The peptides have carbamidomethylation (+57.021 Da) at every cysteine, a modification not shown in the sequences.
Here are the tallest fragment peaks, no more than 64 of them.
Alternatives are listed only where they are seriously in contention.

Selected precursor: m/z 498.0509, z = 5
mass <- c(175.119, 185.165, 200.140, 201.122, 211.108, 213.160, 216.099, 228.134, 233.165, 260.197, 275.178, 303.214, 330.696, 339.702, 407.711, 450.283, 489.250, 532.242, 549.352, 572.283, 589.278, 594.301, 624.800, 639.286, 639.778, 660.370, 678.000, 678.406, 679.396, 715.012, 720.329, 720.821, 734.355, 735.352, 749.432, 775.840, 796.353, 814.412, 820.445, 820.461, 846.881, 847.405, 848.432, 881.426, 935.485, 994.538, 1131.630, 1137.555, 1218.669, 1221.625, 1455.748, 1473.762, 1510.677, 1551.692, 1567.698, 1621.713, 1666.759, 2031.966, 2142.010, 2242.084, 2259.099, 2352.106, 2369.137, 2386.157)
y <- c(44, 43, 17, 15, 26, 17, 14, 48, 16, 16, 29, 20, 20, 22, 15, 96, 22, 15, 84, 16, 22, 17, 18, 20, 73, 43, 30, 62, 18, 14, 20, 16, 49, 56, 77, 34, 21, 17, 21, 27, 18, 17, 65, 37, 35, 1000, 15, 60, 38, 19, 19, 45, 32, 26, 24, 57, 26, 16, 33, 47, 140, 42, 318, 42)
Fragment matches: {"y1": 175.119, "a2": 200.140, "b2-NH3": 211.108, "b2": 228.134, "y4++": 275.178, "y2": 303.214, "y5-H2O++": 330.696, "y5++": 339.702, "y3": 450.283, "y4": 549.352, "y11-NH3++": 624.800, "y5-H2O": 660.370, "y17+++": 678.000, "y5": 678.406, "y6": 749.432, "y7": 820.461, "y8": 935.485, "y10": 1137.555, "b10": 1221.625, "b14": 1666.759, "y17": 2031.966, "y18-H2O": 2142.010, "y19-NH3": 2242.084, "y19": 2259.099, "y20-H2O": 2369.137}
Assignment: VQVQHVHHQQQSDDAAEVFKR - 0.99
Formula: C106H164N36O34
Calculated mass: 2485.2211 Da
Precursor mass error: -1.2 ppm
Species: Arabidopsis thaliana

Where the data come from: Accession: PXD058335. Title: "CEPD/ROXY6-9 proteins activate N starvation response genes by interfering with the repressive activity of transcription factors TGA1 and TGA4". Sample source (organism): Arabidopsis thaliana. Sample conditions: strain: Col-0; material: root; treatment: biotin 150 µM, 1 h; extract: streptavidin pull-down of biotinylated proteins. Protease for the digest: trypsin. The spectra were recorded on Q Exactive HF. Fragment peaks have been charge-reduced to 1+ wherever their charge could be determined.